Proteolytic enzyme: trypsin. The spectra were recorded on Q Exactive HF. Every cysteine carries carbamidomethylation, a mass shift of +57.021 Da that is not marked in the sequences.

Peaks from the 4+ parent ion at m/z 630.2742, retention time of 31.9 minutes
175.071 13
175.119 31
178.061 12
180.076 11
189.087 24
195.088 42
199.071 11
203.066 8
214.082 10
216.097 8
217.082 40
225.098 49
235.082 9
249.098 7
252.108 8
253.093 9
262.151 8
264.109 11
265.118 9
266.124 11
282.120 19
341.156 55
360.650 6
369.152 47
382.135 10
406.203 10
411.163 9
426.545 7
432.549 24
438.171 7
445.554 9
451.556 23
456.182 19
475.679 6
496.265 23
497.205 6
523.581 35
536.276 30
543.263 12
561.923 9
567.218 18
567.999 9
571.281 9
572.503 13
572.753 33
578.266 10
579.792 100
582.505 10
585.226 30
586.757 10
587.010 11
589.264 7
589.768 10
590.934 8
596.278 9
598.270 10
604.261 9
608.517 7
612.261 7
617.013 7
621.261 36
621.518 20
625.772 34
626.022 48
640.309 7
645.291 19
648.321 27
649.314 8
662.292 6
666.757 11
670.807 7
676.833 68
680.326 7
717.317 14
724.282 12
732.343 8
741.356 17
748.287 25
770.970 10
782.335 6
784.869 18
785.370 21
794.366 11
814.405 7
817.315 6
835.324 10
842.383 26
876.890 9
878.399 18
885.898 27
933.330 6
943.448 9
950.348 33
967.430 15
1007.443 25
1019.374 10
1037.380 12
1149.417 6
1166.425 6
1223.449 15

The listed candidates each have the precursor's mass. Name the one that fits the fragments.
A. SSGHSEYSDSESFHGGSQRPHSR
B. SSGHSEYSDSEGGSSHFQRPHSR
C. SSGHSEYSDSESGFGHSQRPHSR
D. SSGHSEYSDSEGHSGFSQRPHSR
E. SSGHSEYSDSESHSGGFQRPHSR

D, which is SSGHSEYSDSEGHSGFSQRPHSR. Compare the matched b and y ions: 25 for A, 28 for B, 25 for C, 30 for D and 25 for E.

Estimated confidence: 0.99
Fragment assignments: y10++ (579.792), y12++ (676.833), a4+ (341.156), int(HS) (225.098), precursor-NH3++++ (626.022), b4+ (369.152), int(GH) (195.088), int(SE) (217.082), y14+++ (523.581), precursor-H2O++++ (625.772), b9+ (950.348), y20++++ isotope (572.753), y1+ (175.119), y9++ (536.276), b6+ (585.226), y11++ (648.321), y16++ (885.898), y15++ (842.383), b7+ (748.287), int(SE-CO) (189.087), y11+++ (432.549), y12+++ (451.556), y4+ (496.265), y14++ isotope (785.370), b5+ (456.182), int(SGH) (282.120), y17+++ (645.291), y14++ (784.869), b6-H2O+ (567.218), y13++ (741.356), b12+ (1223.449), y17++ (967.430), y19+++ (717.317), b2+ (175.071), y20++++ (572.503), b10+ (1037.380), int(SE-H2O) (199.071), y21++++ isotope (587.010), int(SGH-H2O) (264.109), b3-H2O+ (214.082), y21++++ (586.757), b8+ (835.324), b10-H2O+ (1019.374), y15+++ (561.923), y16-H2O++ (876.890), int(GHSE) (411.163), y10-NH3++ (571.281), y13-H2O++ (732.343), y16+++ (590.934), y2+ (262.151), int(SD) (203.066), int(SQ) (216.097), y22++++ (608.517), b5-H2O+ (438.171), b8-H2O+ (817.315), b9++ (475.679), b11+ (1166.425)